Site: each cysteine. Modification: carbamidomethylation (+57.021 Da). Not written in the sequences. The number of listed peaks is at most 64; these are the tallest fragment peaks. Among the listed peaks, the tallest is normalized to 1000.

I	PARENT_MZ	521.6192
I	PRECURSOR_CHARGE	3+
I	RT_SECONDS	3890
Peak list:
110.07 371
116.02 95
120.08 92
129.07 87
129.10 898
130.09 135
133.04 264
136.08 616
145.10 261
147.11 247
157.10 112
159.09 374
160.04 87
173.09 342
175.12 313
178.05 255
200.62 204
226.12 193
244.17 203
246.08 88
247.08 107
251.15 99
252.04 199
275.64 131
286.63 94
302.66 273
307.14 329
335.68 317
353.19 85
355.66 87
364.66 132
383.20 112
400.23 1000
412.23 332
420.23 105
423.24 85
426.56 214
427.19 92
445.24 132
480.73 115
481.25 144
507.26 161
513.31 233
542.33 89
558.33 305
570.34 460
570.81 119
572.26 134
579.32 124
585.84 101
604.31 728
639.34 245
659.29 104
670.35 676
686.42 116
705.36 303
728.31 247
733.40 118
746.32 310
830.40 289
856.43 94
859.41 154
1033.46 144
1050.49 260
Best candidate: TALHGVKWPQSNPK, probability 0.99
Mods: none
Precursor mass error: -0.5 ppm
Matched intensity: 32%
Bonds covered: 9 of 13
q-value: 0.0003
Precursor neutral mass: 1561.836 Da
Order taken from the database: T1-A2, G5-V6, P9-Q10, S11-N12
Peak assignments:
129.10: y1-H2O
670.35: y6
159.09: imm. W
110.07: imm. H
173.09: b2
335.68: y6++
145.10: a2
147.11: y1
639.34: y11++
426.56: y11+++
244.17: y2
130.09: y1-NH3
445.24: y4
579.32: b6
570.81: y10++
856.43: y7
423.24: b4

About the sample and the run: The study covers Homo sapiens and Mus musculus. The peptides result from digestion with trypsin. The measurements were made on Q Exactive.